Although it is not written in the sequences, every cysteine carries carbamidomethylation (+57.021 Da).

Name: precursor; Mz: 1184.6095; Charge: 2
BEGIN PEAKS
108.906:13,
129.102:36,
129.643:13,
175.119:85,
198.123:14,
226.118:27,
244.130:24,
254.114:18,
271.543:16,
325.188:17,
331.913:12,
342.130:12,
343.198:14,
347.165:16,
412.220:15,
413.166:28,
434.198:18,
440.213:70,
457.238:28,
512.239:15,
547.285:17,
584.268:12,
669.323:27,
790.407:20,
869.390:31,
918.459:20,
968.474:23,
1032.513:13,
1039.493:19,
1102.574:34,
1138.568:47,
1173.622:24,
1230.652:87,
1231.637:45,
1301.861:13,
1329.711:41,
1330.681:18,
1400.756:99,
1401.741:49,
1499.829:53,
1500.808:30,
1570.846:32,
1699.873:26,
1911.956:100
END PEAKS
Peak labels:
- 175.119: y1
- 226.118: b2-H2O
- 244.130: b2
- 325.188: b3-H2O
- 342.130: internal PDE
- 343.198: b3
- 347.165: y3
- 413.166: internal PDEA
- 434.198: y4
- 440.213: b4-NH3
- 457.238: b4
- 547.285: y5
- 669.323: b6
- 790.407: y8
- 869.390: b8
- 918.459: y9
- 968.474: b9
- 1039.493: b10
- 1102.574: y11
- 1138.568: b11
- 1173.622: y12
- 1230.652: y13
- 1329.711: y14
- 1400.756: y15
- 1499.829: y16
- 1570.846: y17
- 1699.873: y18
- 1911.956: y20
Best match: KDVNPDEAVAVGAAIQGSVLSGDR
Posterior probability: 99%
Matched intensity: 76%
Cleavages seen: 17 of 23
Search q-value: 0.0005
Protein: Chaperone protein DnaK (dnaK, Q0K757)
Residues: 364-387
Stretches of unproven order: K1-D2, P5-D6, A14-I15, G17-V19, G22-D23

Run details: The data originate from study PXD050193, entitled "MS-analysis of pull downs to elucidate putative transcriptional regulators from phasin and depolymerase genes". The sample was prepared from Cupriavidus necator H16. Conditions of this sample: strain: Re2058/pCB113 (derived from H16); material: promoter pull-down eluate from crude protein extract; medium: mineral salts medium with canola oil and urea; treatment: promoter DNA pull-down. Enzymatic digestion was performed using trypsin. MS instrument: Q Exactive HF. Note that fragments of known charge are reported as if singly charged.